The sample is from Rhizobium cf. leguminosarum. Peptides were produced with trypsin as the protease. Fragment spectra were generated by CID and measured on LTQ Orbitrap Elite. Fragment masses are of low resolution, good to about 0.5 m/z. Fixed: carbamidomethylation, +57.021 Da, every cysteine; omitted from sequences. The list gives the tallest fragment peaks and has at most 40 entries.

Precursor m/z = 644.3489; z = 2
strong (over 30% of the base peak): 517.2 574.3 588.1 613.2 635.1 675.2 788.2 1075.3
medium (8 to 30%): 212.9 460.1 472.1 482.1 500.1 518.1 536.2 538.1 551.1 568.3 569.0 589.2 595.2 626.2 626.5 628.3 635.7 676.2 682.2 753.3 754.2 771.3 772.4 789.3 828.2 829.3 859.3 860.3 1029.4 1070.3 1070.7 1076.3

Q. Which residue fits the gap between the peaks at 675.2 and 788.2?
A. The two peaks differ by 113.0; this matches leucine or isoleucine (L/I), residue mass 113.1.

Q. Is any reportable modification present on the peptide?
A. No, none.

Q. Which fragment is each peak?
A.
  675.2 y8
  517.2 y6
  635.1 p-18^2
  588.1 y7
  613.2 b6
  1075.3 y12
  788.2 y9
  460.1 y5
  595.2 b6-18
  753.3 b8-18
  676.2 y8+i
  771.3 b8
  1076.3 y12+i
  789.3 y9+i
  500.1 b5
  859.3 y10
  589.2 y7+i
  482.1 b5-18
  682.2 b7-18
  1070.3 b12
  538.1 y12^2
  828.2 b9
  472.1 a5
  212.9 b2
  518.1 y6+i
  754.2 b8-18+i
  772.4 b8+i

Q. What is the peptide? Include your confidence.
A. VLSEALSAGGGQAK
Assignment confidence: 0.99
Also possible: none found

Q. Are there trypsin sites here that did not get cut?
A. None were missed.

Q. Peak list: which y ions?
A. y5, y6, y7, y8, y9, y10 and y12.

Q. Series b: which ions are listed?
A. b2, b5, b6, b8, b9 and b12.